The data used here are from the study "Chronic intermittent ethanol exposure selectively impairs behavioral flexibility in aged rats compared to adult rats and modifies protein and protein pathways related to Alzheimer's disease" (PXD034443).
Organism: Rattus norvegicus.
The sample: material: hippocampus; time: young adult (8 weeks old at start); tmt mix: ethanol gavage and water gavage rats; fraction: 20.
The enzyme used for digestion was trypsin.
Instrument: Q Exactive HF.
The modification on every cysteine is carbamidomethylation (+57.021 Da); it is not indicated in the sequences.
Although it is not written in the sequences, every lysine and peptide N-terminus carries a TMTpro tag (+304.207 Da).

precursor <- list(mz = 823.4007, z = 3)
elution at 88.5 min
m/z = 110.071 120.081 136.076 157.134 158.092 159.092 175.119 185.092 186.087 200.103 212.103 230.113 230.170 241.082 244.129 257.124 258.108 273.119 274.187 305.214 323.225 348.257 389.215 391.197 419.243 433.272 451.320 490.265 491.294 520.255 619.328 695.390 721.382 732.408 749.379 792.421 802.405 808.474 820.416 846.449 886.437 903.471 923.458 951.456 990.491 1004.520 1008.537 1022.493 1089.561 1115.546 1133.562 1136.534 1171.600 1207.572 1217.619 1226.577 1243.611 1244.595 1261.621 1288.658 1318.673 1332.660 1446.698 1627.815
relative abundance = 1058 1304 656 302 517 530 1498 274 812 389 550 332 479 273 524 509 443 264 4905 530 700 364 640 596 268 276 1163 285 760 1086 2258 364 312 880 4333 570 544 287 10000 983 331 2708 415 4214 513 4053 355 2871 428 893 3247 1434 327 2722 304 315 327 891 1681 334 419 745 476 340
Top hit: WEEAMANAQETGNLVMDVR, probability 99%
Mods: only the fixed ones
Formula: C98[13C]7H167N27[15N]2O35S2
Cleavages seen: 17 of 18
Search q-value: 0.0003
Neutral mass: 2467.180 Da
Peaks accounted for: [(175.119, "y1"), (274.187, "y2"), (389.215, "y3"), (520.255, "y4"), (619.328, "y5"), (732.408, "y6"), (846.449, "y7"), (903.471, "y8"), (1004.520, "y9"), (1133.562, "y10"), (1261.621, "y11"), (1332.660, "y12"), (1446.698, "y13"), (491.294, "b1"), (749.379, "b3"), (820.416, "b4"), (951.456, "b5"), (1022.493, "b6"), (1136.534, "b7"), (1207.572, "b8"), (158.092, "y1-NH3"), (886.437, "y8-NH3"), (1115.546, "y10-H2O"), (1243.611, "y11-H2O"), (1244.595, "y11-NH3"), (802.405, "b4-H2O"), (721.382, "a3"), (792.421, "a4"), (923.458, "a5"), (186.087, "internal-AN"), (200.103, "internal-AQ"), (230.113, "internal-QE-CO"), (257.124, "internal-ANA"), (258.108, "internal-QE"), (273.119, "internal-TGN"), (159.092, "W immonium"), (305.214, "whole tag")]